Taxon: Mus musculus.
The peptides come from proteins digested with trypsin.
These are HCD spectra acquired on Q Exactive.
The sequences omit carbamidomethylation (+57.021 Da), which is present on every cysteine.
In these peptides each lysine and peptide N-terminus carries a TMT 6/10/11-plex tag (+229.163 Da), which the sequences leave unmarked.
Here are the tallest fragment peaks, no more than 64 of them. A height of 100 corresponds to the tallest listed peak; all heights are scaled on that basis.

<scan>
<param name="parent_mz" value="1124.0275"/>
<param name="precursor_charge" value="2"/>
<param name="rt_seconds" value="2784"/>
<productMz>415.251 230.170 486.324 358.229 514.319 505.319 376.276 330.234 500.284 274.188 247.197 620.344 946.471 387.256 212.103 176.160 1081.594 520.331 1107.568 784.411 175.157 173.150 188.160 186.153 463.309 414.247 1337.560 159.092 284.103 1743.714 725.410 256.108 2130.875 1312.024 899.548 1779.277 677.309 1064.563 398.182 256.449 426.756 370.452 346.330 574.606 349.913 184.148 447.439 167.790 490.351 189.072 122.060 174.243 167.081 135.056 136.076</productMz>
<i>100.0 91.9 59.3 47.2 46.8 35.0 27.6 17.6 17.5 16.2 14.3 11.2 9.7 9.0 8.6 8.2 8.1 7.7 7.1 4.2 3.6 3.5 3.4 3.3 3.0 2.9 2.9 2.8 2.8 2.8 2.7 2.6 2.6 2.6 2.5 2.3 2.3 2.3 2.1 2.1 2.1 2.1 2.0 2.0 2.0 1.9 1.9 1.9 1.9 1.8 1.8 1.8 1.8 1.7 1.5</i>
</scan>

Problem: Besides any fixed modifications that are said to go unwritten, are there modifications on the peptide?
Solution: No, none.

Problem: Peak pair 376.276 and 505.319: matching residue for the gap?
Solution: The spacing comes out at 129.043. That corresponds to glutamate (E), residue mass 129.043.

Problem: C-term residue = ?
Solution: Lysine, symbol K.

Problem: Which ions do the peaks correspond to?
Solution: 376.28: y1 +K; 505.32: y2 +E; 620.34: y3 +D; 946.47: y5 +YY; 358.23: b1 +Q; 415.25: b2 +G; 514.32: b3 +V; 725.41: b5 +PN; 330.23: a1; 387.26: a2; 486.32: a3; 212.10: int PN; 398.18: int PNW; 136.08: imm. Y; 159.09: imm. W; 230.17: cleaved tag

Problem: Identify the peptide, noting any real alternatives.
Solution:
- QGVPNWDCDYYDEK [very high, 99%]

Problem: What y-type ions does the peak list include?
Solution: y1, y2, y3 and y5.